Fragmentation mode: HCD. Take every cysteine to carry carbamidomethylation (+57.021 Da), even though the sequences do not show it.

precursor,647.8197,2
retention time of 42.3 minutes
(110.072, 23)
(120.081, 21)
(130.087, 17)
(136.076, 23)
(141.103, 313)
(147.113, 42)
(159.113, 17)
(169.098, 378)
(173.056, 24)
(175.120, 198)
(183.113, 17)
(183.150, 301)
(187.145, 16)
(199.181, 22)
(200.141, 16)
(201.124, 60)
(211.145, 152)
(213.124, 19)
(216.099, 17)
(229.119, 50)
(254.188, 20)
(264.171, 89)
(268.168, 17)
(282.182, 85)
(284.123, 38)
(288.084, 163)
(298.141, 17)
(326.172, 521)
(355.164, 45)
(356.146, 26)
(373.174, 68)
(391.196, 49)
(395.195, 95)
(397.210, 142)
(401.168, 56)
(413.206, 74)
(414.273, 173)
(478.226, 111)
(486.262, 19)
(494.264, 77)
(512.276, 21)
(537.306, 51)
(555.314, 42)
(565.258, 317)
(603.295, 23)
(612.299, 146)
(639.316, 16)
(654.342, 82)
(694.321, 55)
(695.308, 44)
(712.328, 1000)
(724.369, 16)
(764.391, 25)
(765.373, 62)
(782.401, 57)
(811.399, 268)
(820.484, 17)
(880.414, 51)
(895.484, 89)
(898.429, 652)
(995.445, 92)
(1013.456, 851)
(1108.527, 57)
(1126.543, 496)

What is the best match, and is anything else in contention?
APLDSVFSSSER
Reliability: confident, 99%
Lower-ranked matches: none

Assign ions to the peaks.
mz,ion
120.081,immonium F
141.103,a2
169.098,b2
175.120,y1
183.150,int PL-CO
201.124,int LD-CO
211.145,int PL
229.119,int LD
254.188,a3
264.171,b3-H2O
282.182,b3
326.172,int PLD
391.196,y3
397.210,b4
413.206,int PLDS
478.226,y4
512.276,int PLDSV
565.258,y5
603.295,y11-H2O++
612.299,y11++
694.321,y6-H2O
695.308,y6-NH3
712.328,y6
811.399,y7
880.414,y8-H2O
898.429,y8
995.445,y9-H2O
1013.456,y9
1108.527,y10-H2O
1126.543,y10

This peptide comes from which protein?
Vitamin K-dependent protein C (PROC, P04070), residues 21 to 32.

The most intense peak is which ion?
Assignment for m/z 712.328: y6, i.e. the last 6 residues (FSSSER), charge 1+.

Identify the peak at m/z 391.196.
The signal at m/z 391.196 is annotated y3: the last 3 residues (SER), charge 1+.

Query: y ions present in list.
y1, y3, y4, y5, y6, y7, y8, y9, y10 and y11.